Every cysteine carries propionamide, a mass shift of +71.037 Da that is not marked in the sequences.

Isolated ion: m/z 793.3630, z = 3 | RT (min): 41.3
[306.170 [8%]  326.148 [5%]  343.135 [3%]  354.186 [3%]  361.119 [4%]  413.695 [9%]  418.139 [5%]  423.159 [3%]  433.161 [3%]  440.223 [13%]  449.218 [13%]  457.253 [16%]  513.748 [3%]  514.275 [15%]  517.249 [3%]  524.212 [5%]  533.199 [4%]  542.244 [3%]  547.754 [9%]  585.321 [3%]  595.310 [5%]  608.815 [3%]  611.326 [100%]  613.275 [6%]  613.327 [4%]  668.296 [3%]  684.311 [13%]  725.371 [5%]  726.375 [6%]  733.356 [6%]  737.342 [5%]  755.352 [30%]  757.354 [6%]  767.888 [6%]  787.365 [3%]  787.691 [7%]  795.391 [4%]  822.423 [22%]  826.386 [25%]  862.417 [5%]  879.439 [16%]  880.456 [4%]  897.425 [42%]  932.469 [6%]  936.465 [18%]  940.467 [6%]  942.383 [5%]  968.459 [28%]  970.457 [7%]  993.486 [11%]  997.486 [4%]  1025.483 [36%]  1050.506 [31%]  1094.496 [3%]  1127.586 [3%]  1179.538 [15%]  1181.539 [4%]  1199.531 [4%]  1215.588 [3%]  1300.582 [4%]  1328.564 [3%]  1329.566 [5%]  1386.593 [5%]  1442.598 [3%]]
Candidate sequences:
1) [Acetyl]-MDRPAAAAAAGCEGGGGPNPGPAGGR (99%)
Mods: acetylation on the N-terminus
Chemical formula: C95H152N34O34S2
Intensity explained: 84%
From protein: Phosphatidylinositol-3-phosphate phosphatase MTMR1 (MTMR1, Q13613)
Position in protein: 1-26
Organism: Homo sapiens
Neutral mass: 2377.067 Da
Interpreted peaks: y7^2+ 306.170 | internal-GGPN 326.148 | internal-GCE 361.119 | b8^2+ 413.695 | internal-GCEG 418.139 | y10^2+ 440.223 | b9^2+ 449.218 | y5 457.253 | y6 514.275 | y13-NH3^2+ 517.249 | b4 542.244 | y7 611.326 | b5 613.275 | y15-H2O^2+ 668.296 | b6 684.311 | y8 725.371 | b7-H2O 737.342 | b7 755.352 | parent-H2O^3+ 787.365 | parent-NH3^3+ 787.691 | y9 822.423 | b8 826.386 | y10-NH3 862.417 | y10 879.439 | b9 897.425 | y11 936.465 | a10 940.467 | b10 968.459 | y12 993.486 | a11 997.486 | b11 1025.483 | y13 1050.506 | y25-NH3^2+ 1094.496 | y14 1179.538 | b12-H2O 1181.539 | b12 1199.531 | a13 1300.582 | b13 1328.564 | b13 13C 1329.566 | b15 1442.598

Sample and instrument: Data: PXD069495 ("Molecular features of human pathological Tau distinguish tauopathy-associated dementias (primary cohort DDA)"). Taxon: Homo sapiens. Sample details: material: cerebral cortex; clinical group: Alzheimer disease; extract: sarkosyl-insoluble fraction. Digestion: trypsin. Data acquired on timsTOF Pro.